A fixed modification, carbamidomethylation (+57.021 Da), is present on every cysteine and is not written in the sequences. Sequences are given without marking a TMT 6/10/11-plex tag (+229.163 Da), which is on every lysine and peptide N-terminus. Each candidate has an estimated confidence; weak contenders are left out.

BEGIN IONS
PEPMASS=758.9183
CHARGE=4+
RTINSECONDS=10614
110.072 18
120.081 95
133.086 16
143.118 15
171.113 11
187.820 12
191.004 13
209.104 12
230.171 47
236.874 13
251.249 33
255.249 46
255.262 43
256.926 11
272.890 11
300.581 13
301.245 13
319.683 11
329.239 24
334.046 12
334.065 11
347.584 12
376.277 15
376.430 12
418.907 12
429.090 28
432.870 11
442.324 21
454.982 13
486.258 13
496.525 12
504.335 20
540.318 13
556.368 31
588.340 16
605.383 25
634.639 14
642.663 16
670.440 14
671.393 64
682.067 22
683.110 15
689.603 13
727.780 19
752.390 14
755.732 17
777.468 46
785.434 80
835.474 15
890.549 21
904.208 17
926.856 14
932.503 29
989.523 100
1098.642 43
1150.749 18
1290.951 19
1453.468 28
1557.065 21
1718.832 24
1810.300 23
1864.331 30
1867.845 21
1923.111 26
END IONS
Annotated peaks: 376.277 [y1]; 504.335 [y2]; 605.383 [y3]; 777.468 [y5]; 890.549 [y6]; 1098.642 [y8]; 329.239 [b1]; 442.324 [b2]; 556.368 [b3]; 671.393 [b4]; 785.434 [b5]; 932.503 [b6]; 989.523 [b7]; 301.245 [a1]; 143.118 [GI-28 internal]; 171.113 [GI internal]; 209.104 [HA internal]; 110.072 [immonium H]; 120.081 [immonium F]; 230.171 [cleaved tag]
What it could be:
1. VINDNFGIVEGLM[Oxidation]STVHAITATQK [99%]
Modified residues: oxidation on M13 | Elemental formula: C128[13C]8H224N32[15N]2O41S | Explained intensity: 48% | Order taken from the database: I8-V16, H17-A18, T20-A21

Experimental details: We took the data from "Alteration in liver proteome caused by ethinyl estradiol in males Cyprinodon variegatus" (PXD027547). This one is from Cyprinodon variegatus. Experimental condition: run type: fraction series; material: liver; sex: male; TMT mix: 5 ethinyl estradiol 100 ng/L pools and 5 solvent control (DMSO) pools; time: 7 days exposure. Digestion: trypsin. The data come from LTQ Orbitrap Elite.